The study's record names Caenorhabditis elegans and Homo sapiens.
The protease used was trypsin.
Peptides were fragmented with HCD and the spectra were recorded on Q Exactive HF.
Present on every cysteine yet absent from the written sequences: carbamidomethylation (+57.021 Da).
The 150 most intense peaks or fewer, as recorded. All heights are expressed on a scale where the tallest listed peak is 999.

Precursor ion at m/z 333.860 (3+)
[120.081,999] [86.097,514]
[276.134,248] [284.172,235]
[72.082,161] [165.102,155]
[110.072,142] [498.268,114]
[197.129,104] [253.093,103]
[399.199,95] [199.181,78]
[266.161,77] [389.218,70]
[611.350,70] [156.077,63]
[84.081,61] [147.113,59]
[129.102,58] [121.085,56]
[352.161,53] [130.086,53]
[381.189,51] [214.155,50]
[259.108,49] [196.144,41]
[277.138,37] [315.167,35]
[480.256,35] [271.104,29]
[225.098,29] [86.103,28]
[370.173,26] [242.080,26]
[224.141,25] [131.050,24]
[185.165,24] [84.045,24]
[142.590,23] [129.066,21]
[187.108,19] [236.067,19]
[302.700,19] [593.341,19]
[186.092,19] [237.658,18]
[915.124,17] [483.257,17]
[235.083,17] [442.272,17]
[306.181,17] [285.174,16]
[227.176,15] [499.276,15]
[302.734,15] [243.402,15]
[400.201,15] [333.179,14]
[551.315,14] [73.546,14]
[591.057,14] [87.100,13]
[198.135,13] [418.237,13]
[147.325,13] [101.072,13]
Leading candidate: FQIIVDHK
Estimated confidence: 0.99
Other candidates: n/a
Mods: none
Calculated monoisotopic mass: 998.5549 Da
Share of listed intensity explained: 80%
Backbone bonds with an ion: 6 of 7
Protein: 32 kDa beta-galactoside-binding lectin (lec-1, P36573)
Protein positions: 106-113
Organism: Caenorhabditis elegans
Identified fragments: 120.081 is immonium F; 86.097 is immonium L/I; 276.134 is b2; 284.172 is y2; 72.082 is immonium V; 110.072 is immonium H; 498.268 is y4; 253.093 is internal DH; 399.199 is y3; 199.181 is internal II-CO; 266.161 is y2-H2O; 389.218 is b3; 611.350 is y5; 84.081 is immonium K-NH3; 147.113 is y1; 129.102 is y1-H2O; 121.085 is immonium F M+1; 352.161 is internal VDH; 130.086 is y1-NH3; 381.189 is y3-H2O; 259.108 is b2-NH3; 277.138 is b2 M+1; 480.256 is y4-H2O; 225.098 is internal DH-CO; 84.045 is immonium Q-NH3; 142.590 is y2++; 593.341 is y5-H2O; 306.181 is y5++; 285.174 is y2 M+1; 227.176 is internal II; 499.276 is y4 M+1; 400.201 is y3 M+1; 87.100 is immonium L/I M+1; 418.237 is y7-NH3++; 101.072 is immonium Q